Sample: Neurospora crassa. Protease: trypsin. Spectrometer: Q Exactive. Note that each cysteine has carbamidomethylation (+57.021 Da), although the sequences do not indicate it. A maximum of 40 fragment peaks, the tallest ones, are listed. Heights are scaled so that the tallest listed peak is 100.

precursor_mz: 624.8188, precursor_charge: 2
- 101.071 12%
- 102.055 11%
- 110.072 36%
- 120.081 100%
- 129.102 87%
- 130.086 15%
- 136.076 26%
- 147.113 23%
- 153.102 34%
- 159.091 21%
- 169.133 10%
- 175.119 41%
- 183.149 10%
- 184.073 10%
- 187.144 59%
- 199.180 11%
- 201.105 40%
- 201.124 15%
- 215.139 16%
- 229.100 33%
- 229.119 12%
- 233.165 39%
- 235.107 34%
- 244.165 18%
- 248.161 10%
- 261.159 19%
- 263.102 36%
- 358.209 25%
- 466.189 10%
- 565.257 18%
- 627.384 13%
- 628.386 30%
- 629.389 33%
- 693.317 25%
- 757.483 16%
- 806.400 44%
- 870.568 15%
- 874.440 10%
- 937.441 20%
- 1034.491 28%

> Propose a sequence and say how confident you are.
{"TLPMLQVMCR": "very high"}

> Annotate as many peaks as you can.
101.071	Imm-Q
175.119	y(1)
187.144	a(2)
215.139	b(2)
466.189	y(3)
565.257	y(4)
693.317	y(5)
806.400	y(6)
937.441	y(7)
1034.491	y(8)

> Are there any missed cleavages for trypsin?
No.